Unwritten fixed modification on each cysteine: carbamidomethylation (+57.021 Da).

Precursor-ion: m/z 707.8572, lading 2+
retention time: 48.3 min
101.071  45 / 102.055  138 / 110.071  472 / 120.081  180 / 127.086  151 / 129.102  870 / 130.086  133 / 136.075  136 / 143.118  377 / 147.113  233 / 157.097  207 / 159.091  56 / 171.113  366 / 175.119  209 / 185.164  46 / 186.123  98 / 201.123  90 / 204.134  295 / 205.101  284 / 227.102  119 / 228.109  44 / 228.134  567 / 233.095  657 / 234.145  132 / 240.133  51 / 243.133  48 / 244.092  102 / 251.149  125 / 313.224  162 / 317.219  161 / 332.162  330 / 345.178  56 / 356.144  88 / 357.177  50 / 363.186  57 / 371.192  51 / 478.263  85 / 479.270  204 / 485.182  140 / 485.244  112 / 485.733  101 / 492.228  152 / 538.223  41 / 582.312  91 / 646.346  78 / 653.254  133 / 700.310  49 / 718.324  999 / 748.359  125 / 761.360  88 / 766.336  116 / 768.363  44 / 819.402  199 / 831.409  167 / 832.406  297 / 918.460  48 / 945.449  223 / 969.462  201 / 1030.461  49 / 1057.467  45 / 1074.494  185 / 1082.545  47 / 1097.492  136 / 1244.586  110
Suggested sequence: VAGLENLPEEESK - 99%
Modified residues: none; Chemical formula: C60H99N15O24; Calculated monoisotopic mass: 1413.6987 Da; Matched intensity: 44%; Cleavages seen: 10 of 12; Source protein: NADH dehydrogenase [ubiquinone] 1 alpha subcomplex subunit 1 (DPMN_135471, A0A9D4JFU0); Protein positions: 62-74; Organism: Dreissena polymorpha; Neutral mass: 1413.700 Da
Explained peaks: Imm-E (102.055) | y1-H2O+ (129.102) | y1-NH3+ (130.086) | a2+ (143.118) | y1+ (147.113) | b2+ (171.113) | b3+ (228.134) | y2+ (234.145) | y3-H2O+ (345.178) | int. PEE (356.144) | int. LEN (357.177) | y3+ (363.186) | int. AGLE (371.192) | y4+ (492.228) | y6-H2O+ (700.310) | y6+ (718.324) | y7+ (831.409) | y8+ (945.449) | y9-NH3+ (1057.467) | y9+ (1074.494) | y11+ (1244.586)

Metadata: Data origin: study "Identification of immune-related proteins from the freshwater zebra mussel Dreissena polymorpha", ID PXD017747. organism=Dreissena polymorpha. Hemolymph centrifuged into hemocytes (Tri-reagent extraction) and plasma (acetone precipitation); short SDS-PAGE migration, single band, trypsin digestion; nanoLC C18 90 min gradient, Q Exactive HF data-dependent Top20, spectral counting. Digestion of the proteins employed trypsin. The mass spectrometer used for acquisition was Q Exactive HF.